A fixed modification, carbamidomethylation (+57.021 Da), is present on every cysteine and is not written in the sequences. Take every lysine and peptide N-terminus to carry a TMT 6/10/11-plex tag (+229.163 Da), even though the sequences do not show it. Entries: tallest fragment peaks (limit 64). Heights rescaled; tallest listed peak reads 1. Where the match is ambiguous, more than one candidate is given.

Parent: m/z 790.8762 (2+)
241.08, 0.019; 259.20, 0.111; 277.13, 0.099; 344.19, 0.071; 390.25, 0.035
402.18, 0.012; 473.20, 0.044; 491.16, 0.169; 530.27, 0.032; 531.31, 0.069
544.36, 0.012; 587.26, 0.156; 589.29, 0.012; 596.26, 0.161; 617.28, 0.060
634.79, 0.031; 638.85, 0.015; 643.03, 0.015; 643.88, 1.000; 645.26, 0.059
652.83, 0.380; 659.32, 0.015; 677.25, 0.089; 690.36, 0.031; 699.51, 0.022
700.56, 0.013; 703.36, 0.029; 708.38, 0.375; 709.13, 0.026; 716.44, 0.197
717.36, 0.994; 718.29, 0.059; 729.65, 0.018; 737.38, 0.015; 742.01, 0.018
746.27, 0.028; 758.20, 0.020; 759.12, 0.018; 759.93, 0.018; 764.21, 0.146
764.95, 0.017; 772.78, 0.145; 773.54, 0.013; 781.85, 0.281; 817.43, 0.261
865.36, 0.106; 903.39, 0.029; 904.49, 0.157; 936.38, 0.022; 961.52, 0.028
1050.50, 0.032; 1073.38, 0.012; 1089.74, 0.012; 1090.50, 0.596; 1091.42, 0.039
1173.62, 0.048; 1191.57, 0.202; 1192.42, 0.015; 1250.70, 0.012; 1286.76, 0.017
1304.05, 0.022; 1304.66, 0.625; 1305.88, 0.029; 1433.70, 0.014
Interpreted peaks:
- 277.13: y(2)
- 390.25: y(3)
- 491.16: y(4)
- 677.25: y(6)
- 764.21: y(7)
- 865.36: y(8)
- 936.38: y(9)
- 1050.50: y(10)
- 531.31: b(3)
- 645.26: b(4)
- 716.44: b(5)
- 817.43: b(6)
- 904.49: b(7)
- 961.52: b(8)
- 1090.50: b(9)
- 1191.57: b(10)
- 1304.66: b(11)
- 1433.70: b(12)
- 259.20: y(2)-H2O
- 473.20: y(4)-H2O
- 659.32: y(6)-H2O
- 746.27: y(7)-H2O
- 699.51: b(5)-NH3
- 1173.62: b(10)-H2O
- 617.28: a(4)
- 781.85: precursor-H2O^2
- 700.56: b(5)-NH3 isotope
- 1091.42: b(9) isotope
- 1192.42: b(10) isotope
Matches:
#1 TAENATSGETLEE [99%]
Formula: C61[13C]4H106N15[15N]O29
Backbone bonds with an ion: 10 of 12
Protein match: Proliferation-associated protein 2G4 (Pa2g4, Q6AYD3)
Residues: 377-389
Stretches of unproven order: T1-E3

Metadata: The origin of the sample is Rattus norvegicus. Recorded for this sample: strain: Han Wistar (RjHan:WI); time: 12 weeks on diet; diet: CDAA and CSAA animals mixed in one TMT plex. Protein digestion was performed with trypsin. Instrument = Orbitrap Fusion Lumos; fragmentation = CID. MS2 resolution: low (0.5 m/z tolerance).